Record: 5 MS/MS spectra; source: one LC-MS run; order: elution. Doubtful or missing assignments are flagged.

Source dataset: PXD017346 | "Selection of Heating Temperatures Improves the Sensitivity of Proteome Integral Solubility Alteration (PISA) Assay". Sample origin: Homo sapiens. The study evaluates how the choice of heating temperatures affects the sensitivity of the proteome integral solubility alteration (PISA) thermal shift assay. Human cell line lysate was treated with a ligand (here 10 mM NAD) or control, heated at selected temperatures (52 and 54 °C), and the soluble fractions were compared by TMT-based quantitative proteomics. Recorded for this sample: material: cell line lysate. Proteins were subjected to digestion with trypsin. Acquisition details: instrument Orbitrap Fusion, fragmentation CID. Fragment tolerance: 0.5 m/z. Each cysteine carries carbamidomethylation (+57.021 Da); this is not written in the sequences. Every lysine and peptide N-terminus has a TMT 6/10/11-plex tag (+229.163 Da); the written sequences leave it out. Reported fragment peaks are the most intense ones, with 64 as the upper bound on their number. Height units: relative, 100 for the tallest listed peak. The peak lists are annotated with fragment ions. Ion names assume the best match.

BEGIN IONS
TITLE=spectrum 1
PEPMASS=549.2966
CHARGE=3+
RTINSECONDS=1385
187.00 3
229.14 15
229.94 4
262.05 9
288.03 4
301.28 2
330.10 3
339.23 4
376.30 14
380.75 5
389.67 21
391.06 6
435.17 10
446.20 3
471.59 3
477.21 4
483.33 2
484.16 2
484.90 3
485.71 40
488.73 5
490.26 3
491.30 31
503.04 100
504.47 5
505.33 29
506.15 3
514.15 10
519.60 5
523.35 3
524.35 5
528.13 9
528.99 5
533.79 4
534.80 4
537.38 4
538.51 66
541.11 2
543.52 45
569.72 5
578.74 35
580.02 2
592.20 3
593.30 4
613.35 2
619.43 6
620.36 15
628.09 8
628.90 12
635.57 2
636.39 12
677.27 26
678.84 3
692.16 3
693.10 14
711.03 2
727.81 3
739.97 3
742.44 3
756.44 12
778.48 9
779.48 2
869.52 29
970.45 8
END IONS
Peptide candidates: no reliable match

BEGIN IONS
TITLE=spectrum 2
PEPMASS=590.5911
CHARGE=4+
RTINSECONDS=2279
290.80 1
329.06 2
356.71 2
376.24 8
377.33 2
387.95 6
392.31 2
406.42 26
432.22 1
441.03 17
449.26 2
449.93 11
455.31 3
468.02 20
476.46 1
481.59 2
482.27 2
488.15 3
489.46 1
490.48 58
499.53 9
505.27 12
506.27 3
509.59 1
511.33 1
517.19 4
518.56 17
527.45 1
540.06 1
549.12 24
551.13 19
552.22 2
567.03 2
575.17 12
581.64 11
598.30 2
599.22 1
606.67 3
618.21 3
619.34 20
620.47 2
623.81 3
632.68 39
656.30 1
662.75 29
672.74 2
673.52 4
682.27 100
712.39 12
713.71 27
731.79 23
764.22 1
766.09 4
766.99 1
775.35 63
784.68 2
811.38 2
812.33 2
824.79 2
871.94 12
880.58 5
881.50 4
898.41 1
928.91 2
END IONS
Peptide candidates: unidentified

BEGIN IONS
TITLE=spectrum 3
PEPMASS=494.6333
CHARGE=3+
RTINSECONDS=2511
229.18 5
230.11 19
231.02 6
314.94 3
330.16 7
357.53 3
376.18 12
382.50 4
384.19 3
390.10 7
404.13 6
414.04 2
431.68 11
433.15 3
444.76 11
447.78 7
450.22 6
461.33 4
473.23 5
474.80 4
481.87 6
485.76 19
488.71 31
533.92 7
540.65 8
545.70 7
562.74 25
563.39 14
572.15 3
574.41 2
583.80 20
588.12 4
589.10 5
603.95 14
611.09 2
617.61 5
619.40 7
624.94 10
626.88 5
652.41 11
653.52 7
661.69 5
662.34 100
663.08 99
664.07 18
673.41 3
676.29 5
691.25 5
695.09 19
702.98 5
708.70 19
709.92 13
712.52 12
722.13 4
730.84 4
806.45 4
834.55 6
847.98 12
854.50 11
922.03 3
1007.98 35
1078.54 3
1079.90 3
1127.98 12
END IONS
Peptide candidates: unknown

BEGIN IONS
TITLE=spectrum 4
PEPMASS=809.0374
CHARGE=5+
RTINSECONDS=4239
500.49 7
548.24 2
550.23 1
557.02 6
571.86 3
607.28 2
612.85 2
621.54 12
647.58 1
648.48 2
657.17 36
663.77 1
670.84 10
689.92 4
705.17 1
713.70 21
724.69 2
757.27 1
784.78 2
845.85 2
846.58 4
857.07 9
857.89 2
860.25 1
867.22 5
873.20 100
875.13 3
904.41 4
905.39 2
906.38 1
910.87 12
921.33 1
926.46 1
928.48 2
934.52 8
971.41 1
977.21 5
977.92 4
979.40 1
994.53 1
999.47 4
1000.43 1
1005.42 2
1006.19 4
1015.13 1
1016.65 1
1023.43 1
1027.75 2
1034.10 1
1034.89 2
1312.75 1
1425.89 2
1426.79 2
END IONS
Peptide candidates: no confident match

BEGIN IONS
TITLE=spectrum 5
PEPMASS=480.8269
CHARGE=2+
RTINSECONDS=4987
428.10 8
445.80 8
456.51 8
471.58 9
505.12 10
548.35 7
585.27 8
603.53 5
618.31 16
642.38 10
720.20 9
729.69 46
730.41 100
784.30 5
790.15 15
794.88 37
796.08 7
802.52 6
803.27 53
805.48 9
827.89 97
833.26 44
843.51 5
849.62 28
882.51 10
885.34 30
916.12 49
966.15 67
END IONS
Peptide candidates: unidentified